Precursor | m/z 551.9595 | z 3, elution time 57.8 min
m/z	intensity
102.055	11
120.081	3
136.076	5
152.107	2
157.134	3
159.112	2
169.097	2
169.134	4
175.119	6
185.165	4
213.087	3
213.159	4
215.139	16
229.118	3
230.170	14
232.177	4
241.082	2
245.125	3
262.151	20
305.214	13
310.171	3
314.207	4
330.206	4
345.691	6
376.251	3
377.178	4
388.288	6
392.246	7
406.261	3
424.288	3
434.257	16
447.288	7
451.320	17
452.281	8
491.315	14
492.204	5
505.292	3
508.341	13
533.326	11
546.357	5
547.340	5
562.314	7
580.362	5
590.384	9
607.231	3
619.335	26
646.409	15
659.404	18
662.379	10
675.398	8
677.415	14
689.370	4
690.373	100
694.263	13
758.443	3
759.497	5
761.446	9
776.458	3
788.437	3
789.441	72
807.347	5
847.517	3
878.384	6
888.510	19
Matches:
* [+304.2071]-SVVSVALSDDDSR (confidence 0.99)
Mods: a TMTpro tag on the N-terminus; Molecular formula: C62[13C]7H117N17[15N]2O27; Monoisotopic mass: 1652.8542 Da; Mass error: +1.5 ppm; Bonds covered: 12 of 12; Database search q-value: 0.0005; Neutral mass: 1652.857 Da
Ion assignments: 175.119 -> y1 | 245.125 -> y2-NH3 | 262.151 -> y2 | 305.214 -> tag ion | 377.178 -> y3 | 392.246 -> b1 | 491.315 -> b2 | 492.204 -> y4 | 590.384 -> b3 | 607.231 -> y5 | 659.404 -> b4-H2O | 677.415 -> b4 | 694.263 -> y6 | 807.347 -> y7 | 847.517 -> b6 | 878.384 -> y8

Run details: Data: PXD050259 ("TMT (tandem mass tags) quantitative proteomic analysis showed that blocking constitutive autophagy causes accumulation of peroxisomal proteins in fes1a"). Sample source (organism): Arabidopsis thaliana. Experimental condition: material: seedlings; medium: MS solid medium. Enzymatic digestion was performed using trypsin. MS2 spectra: HCD, acquired on Q Exactive HF.